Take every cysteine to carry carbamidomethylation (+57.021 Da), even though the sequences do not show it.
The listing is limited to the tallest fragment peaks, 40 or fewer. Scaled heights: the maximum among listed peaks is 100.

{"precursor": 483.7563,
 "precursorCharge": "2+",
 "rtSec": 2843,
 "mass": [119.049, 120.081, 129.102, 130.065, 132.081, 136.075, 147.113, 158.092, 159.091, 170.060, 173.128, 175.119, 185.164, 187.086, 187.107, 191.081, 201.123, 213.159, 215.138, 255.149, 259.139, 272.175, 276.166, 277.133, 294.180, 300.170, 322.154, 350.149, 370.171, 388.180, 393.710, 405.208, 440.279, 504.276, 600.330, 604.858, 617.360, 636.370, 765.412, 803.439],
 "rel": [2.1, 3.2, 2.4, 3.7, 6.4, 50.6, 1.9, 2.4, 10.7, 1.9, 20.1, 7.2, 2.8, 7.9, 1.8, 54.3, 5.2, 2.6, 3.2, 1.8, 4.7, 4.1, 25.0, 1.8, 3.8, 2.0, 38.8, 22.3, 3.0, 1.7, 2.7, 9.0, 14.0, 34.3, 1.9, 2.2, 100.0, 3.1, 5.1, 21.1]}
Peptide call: YWLVETR - almost certain
Formula: C46H67N11O12 | Calculated mass: 965.4971 Da | Mass error: +1.0 ppm | Intensity explained: 70% | Cleavages seen: 6 of 6 | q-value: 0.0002 | Neutral mass: 965.498 Da | Order not fixed by the main ion series: none
Peak labels:
617.360,y5
136.075,Imm-Y
322.154,a2
504.276,y4
276.166,y2
350.149,b2
803.439,y6
159.091,Imm-W
405.208,y3
175.119,y1
259.139,y2-NH3
272.175,internal-WL-CO
185.164,internal-LV-CO
393.710,y6-NH3²⁺
213.159,internal-LV
158.092,y1-NH3
300.170,internal-WL
600.330,y5-NH3
388.180,y3-NH3

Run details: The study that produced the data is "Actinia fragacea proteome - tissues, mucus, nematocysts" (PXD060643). The sample was taken from Actinia fragacea. Conditions of this sample: material: nematocysts; extract: SDT buffer protein extract, trypsin digest. Peptides were generated by digestion with trypsin. The data come from Q Exactive HF.